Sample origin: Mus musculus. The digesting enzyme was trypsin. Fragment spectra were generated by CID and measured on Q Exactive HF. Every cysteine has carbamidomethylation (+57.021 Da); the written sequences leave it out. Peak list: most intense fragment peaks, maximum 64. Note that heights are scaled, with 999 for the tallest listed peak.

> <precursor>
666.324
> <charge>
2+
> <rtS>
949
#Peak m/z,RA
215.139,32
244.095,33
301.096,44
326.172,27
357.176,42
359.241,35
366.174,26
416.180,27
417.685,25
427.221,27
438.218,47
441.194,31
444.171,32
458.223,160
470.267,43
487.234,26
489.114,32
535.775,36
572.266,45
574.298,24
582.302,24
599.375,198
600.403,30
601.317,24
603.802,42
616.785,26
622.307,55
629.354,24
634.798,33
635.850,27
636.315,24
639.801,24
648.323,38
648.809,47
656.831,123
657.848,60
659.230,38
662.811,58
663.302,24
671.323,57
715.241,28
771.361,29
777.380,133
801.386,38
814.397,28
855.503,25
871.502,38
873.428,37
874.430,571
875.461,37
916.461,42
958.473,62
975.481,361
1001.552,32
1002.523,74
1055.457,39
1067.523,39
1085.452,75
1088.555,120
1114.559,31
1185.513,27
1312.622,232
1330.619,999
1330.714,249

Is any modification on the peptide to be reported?
No.

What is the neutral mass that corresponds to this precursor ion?
It comes to 1330.633 Da, via (m/z − 1.00728) × 2.

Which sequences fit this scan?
{"DQLTPEESKER": "98%"}

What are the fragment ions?
b2 at 244.095 | b3 at 357.176 | b4-NH3 at 441.194 | b4 at 458.223 | y9-H2O(2+) at 535.775 | y5 at 648.323 | y6 at 777.380 | y7 at 874.430 | y8 at 975.481 | y9 at 1088.555

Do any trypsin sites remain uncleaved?
n = 1; after K9.

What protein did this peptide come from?
Calumenin (Calu, O35887), residues 62 to 72.